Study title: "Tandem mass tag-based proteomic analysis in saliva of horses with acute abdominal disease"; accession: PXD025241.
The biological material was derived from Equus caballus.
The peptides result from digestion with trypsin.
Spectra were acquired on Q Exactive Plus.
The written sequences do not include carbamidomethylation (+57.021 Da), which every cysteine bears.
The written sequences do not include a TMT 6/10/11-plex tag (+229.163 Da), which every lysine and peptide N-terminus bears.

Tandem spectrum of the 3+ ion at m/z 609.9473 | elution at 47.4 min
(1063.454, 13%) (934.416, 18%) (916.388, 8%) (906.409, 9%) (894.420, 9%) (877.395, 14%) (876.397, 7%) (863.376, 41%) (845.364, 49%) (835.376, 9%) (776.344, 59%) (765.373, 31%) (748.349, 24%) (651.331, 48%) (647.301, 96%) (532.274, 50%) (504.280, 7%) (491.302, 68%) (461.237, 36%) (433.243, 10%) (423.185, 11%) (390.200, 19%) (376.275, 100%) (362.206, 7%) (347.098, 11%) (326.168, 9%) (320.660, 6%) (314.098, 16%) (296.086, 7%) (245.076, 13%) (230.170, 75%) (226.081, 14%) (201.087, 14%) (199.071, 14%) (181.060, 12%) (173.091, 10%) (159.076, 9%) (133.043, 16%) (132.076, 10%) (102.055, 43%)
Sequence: CAADESAENCDK, probability 99%
Molecular formula: C66[13C]8H120N18[15N]2O29S2
Theoretical neutral mass: 1826.8181 Da
Mass error: +1.1 ppm
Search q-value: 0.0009
From protein: Albumin (ALB, P35747)
Residues: 77-88
Measured neutral mass: 1826.820 Da
Fragment matches: {"102.055": "imm(E)", "133.043": "imm(C(cam))", "159.076": "int(SA)", "173.091": "int(AE-CO)", "201.087": "int(AE)", "230.170": "intact tag", "245.076": "int(DE)", "326.168": "y3++", "362.206": "a1", "376.275": "y1", "390.200": "b1", "433.243": "a2", "461.237": "b2", "491.302": "y2", "504.280": "a3", "532.274": "b3", "647.301": "b4", "651.331": "y3", "748.349": "y4-NH3", "765.373": "y4", "776.344": "b5", "835.376": "a6", "845.364": "b6-H2O", "863.376": "b6", "877.395": "y5-NH3", "894.420": "y5", "934.416": "b7", "1063.454": "b8"}